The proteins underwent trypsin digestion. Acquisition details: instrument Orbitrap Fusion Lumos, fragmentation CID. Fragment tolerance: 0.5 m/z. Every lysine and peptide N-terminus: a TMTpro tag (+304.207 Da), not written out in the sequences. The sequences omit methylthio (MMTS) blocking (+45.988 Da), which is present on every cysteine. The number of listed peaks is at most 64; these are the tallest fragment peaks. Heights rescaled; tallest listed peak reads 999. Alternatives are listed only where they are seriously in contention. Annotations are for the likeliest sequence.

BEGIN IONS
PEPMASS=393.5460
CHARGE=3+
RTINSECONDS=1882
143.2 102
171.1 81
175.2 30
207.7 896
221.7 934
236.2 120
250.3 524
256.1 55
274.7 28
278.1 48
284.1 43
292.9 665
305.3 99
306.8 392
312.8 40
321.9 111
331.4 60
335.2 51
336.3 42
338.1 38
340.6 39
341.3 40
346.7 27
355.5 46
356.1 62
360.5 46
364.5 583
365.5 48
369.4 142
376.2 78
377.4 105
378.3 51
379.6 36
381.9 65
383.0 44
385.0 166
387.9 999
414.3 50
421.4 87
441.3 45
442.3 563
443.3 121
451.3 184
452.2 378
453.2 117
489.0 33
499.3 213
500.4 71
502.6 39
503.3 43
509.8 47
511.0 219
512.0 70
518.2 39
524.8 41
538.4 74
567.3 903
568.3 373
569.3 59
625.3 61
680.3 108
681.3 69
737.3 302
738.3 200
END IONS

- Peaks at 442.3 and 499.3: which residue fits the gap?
  The gap amounts to 57.0; the matching residue is glycine (G) at residue mass 57.0.

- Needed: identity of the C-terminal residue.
  Arginine, i.e. R.

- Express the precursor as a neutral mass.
  From (m/z − 1.00728) × 3 we get 1177.616 Da.

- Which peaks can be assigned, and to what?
    387.9 precursor-H2O+++
  221.7 b1++
  567.3 y4
  364.5 b4++
  442.3 b1
  250.3 b2++
  306.8 b3++
  452.2 y3
  568.3 y4 iso1
  737.3 y6
  499.3 b2
  369.4 y6++
  443.3 b1 iso1
  453.2 y3 iso1
  680.3 y5
  421.4 b5++
  500.4 b2 iso1
  414.3 a1
  284.1 y4++
  338.1 y2
  175.2 y1

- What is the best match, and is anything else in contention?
  HGLDNYR
P(correct): 0.99

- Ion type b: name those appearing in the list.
  b1, b2, b3, b4 and b5.

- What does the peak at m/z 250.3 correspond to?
  m/z 250.3 is identified as b2++, representing the first 2 residues (HG), charge 2+.

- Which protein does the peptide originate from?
  Lysozyme C (LYZ, P00698, Gallus gallus), residues 33 to 39.

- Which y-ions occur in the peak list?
  y1, y2, y3, y4, y5 and y6.